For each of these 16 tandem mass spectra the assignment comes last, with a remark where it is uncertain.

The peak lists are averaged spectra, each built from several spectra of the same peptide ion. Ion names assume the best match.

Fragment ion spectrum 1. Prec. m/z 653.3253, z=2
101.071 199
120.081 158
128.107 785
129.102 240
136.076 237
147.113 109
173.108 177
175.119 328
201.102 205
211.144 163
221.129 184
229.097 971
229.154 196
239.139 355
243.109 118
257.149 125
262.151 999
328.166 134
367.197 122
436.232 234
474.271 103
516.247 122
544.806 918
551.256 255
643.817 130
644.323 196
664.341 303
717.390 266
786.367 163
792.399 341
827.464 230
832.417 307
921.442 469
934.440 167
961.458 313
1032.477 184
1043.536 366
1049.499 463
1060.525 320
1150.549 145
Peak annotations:
- imm Q, 101.071
- imm F, 120.081
- a1, 128.107
- y1, 175.119
- a2, 229.154
- b2-H2O, 239.139
- b2, 257.149
- b3-H2O, 367.197
- y3, 436.232
- y8-H2O 2+, 516.247
- y4, 551.256
- precursor-H2O 2+, 644.323
- y5, 664.341
- y6, 792.399
- y7, 921.442
- y8-NH3, 1032.477
- y8, 1049.499
- y9, 1150.549
Call: (ac)-LTQEQLDNFR
ID confidence: 0.99

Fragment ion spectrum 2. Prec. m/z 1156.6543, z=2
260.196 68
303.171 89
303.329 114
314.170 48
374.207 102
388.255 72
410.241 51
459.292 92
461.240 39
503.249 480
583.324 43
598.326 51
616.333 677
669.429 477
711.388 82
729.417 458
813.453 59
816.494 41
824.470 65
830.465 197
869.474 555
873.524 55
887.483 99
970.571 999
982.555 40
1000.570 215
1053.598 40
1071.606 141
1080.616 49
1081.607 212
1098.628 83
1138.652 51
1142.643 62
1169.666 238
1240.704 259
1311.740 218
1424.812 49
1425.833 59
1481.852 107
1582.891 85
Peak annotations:
- y2, 260.196
- internal-AEL, 314.170
- y3, 388.255
- internal-PLAQ, 410.241
- y4, 459.292
- internal-FAEL, 461.240
- internal-PGFPLA, 583.324
- y6, 669.429
- b7-H2O, 813.453
- y7, 816.494
- y8, 873.524
- y9, 970.571
- y10-NH3, 1081.607
- y10, 1098.628
- y11, 1169.666
- y12, 1240.704
- y13, 1311.740
- y14, 1424.812
- y14 M+1, 1425.833
- y15, 1481.852
- y16, 1582.891
Call: (carb)-IFAELLTGLAAAQPGFPLAQLK
ID confidence: 0.99

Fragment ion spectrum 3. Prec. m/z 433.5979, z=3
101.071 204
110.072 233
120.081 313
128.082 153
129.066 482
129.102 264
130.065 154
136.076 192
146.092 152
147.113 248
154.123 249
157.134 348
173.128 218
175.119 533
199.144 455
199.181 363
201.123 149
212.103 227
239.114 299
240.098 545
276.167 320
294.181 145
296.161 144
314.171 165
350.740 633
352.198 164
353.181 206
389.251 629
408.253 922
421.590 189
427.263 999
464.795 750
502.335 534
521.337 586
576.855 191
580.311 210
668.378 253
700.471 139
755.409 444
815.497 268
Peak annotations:
- a1, 101.071
- y1, 175.119
- b2-H2O, 239.114
- b2-NH3, 240.098
- y2, 276.167
- b3-H2O, 352.198
- b3-NH3, 353.181
- y3, 389.251
- y4, 502.335
- y9-H2O 2+, 576.855
- b5-H2O, 580.311
Call: QQLIDK(pam)LLTR
ID confidence: 0.90

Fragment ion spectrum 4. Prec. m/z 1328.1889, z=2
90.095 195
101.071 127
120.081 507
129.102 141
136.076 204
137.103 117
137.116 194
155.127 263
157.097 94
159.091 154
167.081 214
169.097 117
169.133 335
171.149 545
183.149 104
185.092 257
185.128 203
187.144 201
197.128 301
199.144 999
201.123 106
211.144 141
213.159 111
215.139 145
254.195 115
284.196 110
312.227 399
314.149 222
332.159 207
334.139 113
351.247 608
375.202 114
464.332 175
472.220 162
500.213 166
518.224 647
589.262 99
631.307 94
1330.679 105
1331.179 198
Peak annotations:
- imm Q, 101.071
- imm F, 120.081
- imm Y, 136.076
- a2, 171.149
- b2, 199.144
- internal-VIA, 284.196
- b3, 312.227
- internal-PSF-H2O, 314.149
- internal-PSF, 332.159
- internal-FAD, 334.139
- internal-PSFAD, 518.224
- internal-PSFADI, 631.307
Call: VVIAPSFADIFYGNSFNN(deam)QLLPVK(deam)
ID confidence: 0.15
Alternative assignments: VVIAPSFADIFYGNSFNNQ(deam)LLPVK(deam) (confidence 0.15); VVIAPSFADIFYGNSFN(deam)NQLLPVK(deam) (confidence 0.15); VVIAPSFADIFYGN(deam)SFNNQLLPVK(deam) (confidence 0.15)
These differ only in where the modification sits.

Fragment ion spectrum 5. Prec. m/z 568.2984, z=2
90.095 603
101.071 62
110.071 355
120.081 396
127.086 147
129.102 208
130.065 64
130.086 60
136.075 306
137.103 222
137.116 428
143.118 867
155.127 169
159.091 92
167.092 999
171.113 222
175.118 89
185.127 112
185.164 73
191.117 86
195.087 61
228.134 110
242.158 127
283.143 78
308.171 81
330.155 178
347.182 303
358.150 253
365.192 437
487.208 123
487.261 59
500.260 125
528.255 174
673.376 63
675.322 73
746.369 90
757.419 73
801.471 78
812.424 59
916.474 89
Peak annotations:
- a1, 101.071
- imm H, 110.071
- imm F, 120.081
- y1-H2O, 129.102
- y1-NH3, 130.086
- imm Y, 136.075
- b2, 228.134
Call: (cam)-AVGLH(cam)YFSK
ID confidence: 0.50
Alternative assignments: AVGLH(cam)YFSK(cam) (confidence 0.10)
These differ only in where the modification sits.

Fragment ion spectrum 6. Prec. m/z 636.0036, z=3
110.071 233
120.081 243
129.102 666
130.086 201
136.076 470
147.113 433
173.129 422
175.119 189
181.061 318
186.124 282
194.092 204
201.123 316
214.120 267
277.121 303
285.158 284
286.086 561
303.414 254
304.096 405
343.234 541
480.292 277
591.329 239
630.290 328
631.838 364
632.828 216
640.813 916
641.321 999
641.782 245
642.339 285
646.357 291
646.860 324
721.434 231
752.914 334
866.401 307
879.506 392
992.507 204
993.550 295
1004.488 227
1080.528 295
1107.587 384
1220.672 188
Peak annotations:
- imm H, 110.071
- y1-H2O, 129.102
- y1-NH3, 130.086
- y1, 147.113
- internal-NVA, 285.158
- y3, 343.234
- y4, 480.292
- y5-NH3, 591.329
- y12 2+, 646.357
- y12 2+ M+1, 646.860
- y6, 721.434
- y14 2+, 752.914
- y8, 879.506
- y9, 993.550
- y10, 1107.587
- y11, 1220.672
Call: NM(carb)INVALNNGTLQHPVK
ID confidence: 0.99

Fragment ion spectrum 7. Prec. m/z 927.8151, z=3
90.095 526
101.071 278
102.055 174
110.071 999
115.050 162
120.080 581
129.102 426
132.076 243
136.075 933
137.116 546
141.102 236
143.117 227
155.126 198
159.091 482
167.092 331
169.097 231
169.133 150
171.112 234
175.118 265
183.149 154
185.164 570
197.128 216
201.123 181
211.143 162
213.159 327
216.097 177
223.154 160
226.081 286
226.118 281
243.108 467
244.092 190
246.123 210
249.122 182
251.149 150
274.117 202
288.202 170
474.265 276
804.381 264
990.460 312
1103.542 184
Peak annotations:
- imm Q, 101.071
- imm H, 110.071
- imm F, 120.080
- imm Y, 136.075
- b2-NH3, 226.081
- b2, 243.108
Call: NQVALVSQNVHLFNDTVANNIAYAR(+10)
ID confidence: 0.60

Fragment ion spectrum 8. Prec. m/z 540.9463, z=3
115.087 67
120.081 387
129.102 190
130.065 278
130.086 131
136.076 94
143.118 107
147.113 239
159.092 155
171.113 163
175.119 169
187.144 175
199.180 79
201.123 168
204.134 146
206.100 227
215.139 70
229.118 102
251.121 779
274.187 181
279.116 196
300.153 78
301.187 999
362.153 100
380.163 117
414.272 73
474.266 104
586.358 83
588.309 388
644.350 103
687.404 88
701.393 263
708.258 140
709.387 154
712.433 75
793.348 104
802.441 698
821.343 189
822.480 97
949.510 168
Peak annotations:
- y1-H2O, 129.102
- y1-NH3, 130.086
- y1, 147.113
- imm W, 159.092
- a2, 171.113
- y2, 204.134
- y3, 301.187
- y4, 414.272
- y6, 586.358
- y7, 687.404
- b6, 708.258
- a7, 793.348
- b7, 821.343
Call: TPDDAWLLTTAIPGK with a sodium ion in place of a proton (+21.982 Da); the site is not settled
ID confidence: 0.99

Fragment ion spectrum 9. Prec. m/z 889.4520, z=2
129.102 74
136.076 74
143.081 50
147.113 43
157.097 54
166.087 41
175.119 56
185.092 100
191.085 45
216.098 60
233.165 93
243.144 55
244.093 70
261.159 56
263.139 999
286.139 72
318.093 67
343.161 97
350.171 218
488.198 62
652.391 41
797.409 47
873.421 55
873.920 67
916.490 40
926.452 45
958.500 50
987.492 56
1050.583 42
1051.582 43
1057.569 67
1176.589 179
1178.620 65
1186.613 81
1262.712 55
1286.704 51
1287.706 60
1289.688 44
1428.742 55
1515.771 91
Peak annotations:
- y1-H2O, 129.102
- imm Y, 136.076
- y1, 147.113
- y10, 1178.620
- y11-NH3, 1289.688
Call: AEQ(deam)AAQSLLDQYAQLK
ID confidence: 0.30
Alternative assignments: AEQAAQ(deam)SLLDQYAQLK (confidence 0.25)
These differ only in where the modification sits.

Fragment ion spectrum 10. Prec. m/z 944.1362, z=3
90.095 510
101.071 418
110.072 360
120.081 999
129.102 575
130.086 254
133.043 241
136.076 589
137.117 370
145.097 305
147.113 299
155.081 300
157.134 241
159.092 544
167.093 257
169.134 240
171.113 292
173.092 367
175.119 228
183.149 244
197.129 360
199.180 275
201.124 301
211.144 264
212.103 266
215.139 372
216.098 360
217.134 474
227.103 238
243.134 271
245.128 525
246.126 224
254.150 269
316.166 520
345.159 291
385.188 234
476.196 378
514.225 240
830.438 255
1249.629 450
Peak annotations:
- imm H, 110.072
- imm F, 120.081
- y1-H2O, 129.102
- y1-NH3, 130.086
- y1, 147.113
- imm W, 159.092
- b3, 216.098
- internal-PFA, 316.166
- internal-W(kyn)GP, 345.159
- y9, 830.438
Call: SGANPFAC(kyn)IAAGIASLW(kyn)GPAHGGANEAALK
ID confidence: 0.60

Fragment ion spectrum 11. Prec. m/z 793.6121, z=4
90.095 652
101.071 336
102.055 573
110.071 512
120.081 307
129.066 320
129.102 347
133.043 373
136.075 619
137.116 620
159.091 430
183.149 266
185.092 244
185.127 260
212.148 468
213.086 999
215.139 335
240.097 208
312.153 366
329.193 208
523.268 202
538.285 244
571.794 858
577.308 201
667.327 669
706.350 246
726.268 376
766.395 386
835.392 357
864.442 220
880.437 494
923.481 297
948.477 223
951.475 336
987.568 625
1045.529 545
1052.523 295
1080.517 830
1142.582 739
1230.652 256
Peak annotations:
- imm Q, 101.071
- imm E, 102.055
- imm H, 110.071
- imm F, 120.081
- a2, 133.043
- y3, 329.193
- y9 2+, 523.268
- y10 2+, 571.794
- y5, 577.308
- y6, 706.350
- y7, 835.392
- y8, 948.477
- y9, 1045.529
- y10, 1142.582
Call: GCPFQPRC(cam)PHAMEIC(cam)SSAPPLEEFTPGR
ID confidence: 0.90

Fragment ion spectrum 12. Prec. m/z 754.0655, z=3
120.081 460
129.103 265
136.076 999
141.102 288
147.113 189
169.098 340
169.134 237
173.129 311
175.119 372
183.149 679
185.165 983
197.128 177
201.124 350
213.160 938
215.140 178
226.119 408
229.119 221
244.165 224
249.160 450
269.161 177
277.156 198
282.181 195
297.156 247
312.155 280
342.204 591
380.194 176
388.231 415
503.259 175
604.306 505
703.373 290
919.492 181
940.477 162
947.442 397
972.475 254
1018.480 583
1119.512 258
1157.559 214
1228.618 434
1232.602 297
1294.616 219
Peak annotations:
- imm Y, 136.076
- a2, 173.129
- y1, 175.119
- b2, 201.124
- internal-PIA, 282.181
- y3, 388.231
- y4, 503.259
- y5, 604.306
- y6, 703.373
- b8, 919.492
- y8, 947.442
- y9, 1018.480
- y11, 1228.618
Call: TVINQVTYLPIAS(fo)EVTDVNR
ID confidence: 0.99

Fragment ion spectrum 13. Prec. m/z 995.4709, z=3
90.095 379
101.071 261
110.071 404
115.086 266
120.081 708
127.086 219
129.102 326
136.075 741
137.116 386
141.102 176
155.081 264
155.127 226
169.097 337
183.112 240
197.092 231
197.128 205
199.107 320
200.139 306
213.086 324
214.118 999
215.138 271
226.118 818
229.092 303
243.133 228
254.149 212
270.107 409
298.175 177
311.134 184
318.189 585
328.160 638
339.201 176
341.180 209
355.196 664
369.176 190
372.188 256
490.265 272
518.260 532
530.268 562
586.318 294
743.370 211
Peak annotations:
- imm Q, 101.071
- imm F, 120.081
- imm Y, 136.075
- b2-NH3, 197.092
- b2, 214.118
- b3-NH3, 311.134
- b3, 328.160
Call: VNNIGEIAAAGADM(ox)FVAGS(ac)AIFDQPDYK(ac)
ID confidence: 0.60

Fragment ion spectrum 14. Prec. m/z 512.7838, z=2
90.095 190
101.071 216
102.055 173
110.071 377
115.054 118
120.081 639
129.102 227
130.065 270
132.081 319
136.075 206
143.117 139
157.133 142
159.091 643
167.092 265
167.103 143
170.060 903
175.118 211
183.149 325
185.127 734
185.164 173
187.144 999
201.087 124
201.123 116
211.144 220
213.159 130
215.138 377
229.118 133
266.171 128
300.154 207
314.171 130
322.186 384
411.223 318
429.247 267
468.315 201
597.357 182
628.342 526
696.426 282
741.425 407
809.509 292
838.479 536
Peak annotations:
- imm Q, 101.071
- imm F, 120.081
- imm W, 159.091
- y1, 185.127
- y3, 429.247
- y5, 628.342
- y6, 741.425
- y7, 838.479
Call: WPLAQPFR(+10)
ID confidence: 0.99

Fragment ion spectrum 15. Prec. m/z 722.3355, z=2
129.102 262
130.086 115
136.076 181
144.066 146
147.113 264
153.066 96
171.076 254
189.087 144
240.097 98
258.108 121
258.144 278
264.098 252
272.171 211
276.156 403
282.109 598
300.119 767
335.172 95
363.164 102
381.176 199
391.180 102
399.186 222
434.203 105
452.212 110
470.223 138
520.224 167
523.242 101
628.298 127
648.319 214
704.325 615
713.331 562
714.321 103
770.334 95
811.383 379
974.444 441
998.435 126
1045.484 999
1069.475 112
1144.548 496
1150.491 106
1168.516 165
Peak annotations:
- y1-H2O, 129.102
- y1-NH3, 130.086
- imm Y, 136.076
- a1, 144.066
- y1, 147.113
- y2-H2O, 258.144
- y2, 276.156
- b2-H2O, 282.109
- b2, 300.119
- b3-H2O, 381.176
- y3, 391.180
- b3, 399.186
- b4-H2O, 452.212
- b4, 470.223
- y4, 520.224
- y8 2+, 523.242
- y10-NH3 2+, 628.298
- y5, 648.319
- precursor-H2O 2+, 713.331
- y6, 811.383
- y7, 974.444
- y8, 1045.484
- y9, 1144.548
- b9-H2O, 1150.491
- b9, 1168.516
Call: (ac)-EQVAYYKEDEK
ID confidence: 0.99

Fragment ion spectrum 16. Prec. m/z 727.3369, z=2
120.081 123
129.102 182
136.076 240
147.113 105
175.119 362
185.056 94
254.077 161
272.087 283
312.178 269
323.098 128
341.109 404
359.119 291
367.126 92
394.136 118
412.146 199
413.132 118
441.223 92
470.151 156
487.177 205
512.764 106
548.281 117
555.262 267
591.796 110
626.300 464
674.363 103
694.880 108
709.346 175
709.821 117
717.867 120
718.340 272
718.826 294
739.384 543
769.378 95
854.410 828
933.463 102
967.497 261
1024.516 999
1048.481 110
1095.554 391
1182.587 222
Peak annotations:
- y1, 175.119
- b2-H2O, 254.077
- b2, 272.087
- y2, 312.178
- b3-H2O, 341.109
- b3, 359.119
- b4-H2O, 412.146
- b4-NH3, 413.132
- y3, 441.223
- b5-NH3, 470.151
- b5, 487.177
- y9 2+, 512.764
- y10 2+, 548.281
- y4, 555.262
- y11 2+, 591.796
- y5, 626.300
- precursor-NH3 2+, 718.826
- y6, 739.384
- y7, 854.410
- y8, 967.497
- y9, 1024.516
- y10, 1095.554
- y11, 1182.587
Call: (ac)-DNSAGLDLANEHR
ID confidence: 0.99

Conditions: The sample comes from Escherichia coli. Spectra were acquired by HCD fragmentation.